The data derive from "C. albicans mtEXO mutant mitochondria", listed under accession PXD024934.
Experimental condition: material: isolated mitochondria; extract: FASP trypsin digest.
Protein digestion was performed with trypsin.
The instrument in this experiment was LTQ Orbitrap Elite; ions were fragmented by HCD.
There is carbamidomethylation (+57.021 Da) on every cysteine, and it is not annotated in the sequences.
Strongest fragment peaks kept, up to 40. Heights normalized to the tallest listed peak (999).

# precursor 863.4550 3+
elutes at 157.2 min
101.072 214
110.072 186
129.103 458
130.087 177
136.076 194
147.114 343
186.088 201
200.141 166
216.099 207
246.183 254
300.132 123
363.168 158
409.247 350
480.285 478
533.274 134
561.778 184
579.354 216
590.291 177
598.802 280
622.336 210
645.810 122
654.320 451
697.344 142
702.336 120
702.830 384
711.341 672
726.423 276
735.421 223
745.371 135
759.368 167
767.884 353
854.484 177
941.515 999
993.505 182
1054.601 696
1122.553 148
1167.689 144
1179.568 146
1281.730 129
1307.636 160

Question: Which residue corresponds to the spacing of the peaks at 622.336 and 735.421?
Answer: Gap: 113.085 | Match: leucine or isoleucine (L/I) | Residue mass: 113.084

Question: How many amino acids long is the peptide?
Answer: 22 residues in total.

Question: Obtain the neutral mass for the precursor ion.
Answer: The calculation (m/z − 1.00728) × 3 returns 2587.343 Da.

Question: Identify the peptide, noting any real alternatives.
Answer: KELNHLEEEGQNLLSQFVAYVK
Confidence in the match: confident

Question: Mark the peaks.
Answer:
147.114 y_1 +K
246.183 y_2 +V
409.247 y_3 +Y
480.285 y_4 +A
579.354 y_5 +V
726.423 y_6 +F
854.484 y_7 +Q
941.515 y_8 +S
1054.601 y_9 +L
1167.689 y_10 +L
1281.730 y_11 +N
622.336 b_5
735.421 b_6 +L
993.505 b_8 +EE
1122.553 b_9 +E
561.778 b_9(2+)
1179.568 b_10 +G
590.291 b_10(2+)
1307.636 b_11 +Q
654.320 b_11(2+)
711.341 b_12(2+) +N
767.884 b_13(2+) +L
129.103 y_1-18
130.087 y_1-17
645.810 b_11-17(2+)
702.336 b_12-18(2+)
702.830 b_12-17(2+)
759.368 b_13-17(2+)
186.088 internal GQ
216.099 internal SQ
300.132 internal GQN
363.168 internal SQF
101.072 Q immonium
110.072 H immonium
136.076 Y immonium

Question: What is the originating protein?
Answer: Mitochondrial outer membrane protein OM14 C-terminal domain-containing protein (CAALFM_C101490WA, Q5A8Z9), residues 79 to 100.

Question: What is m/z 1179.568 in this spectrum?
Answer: That's b_10 at m/z 1179.568, in other words the first 10 residues (KELNHLEEEG), charge 1+.

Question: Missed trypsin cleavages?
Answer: Uncut after K1; total 1.

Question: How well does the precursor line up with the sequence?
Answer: By calculation the m/z is 863.4500, which means an error of +5.8 ppm.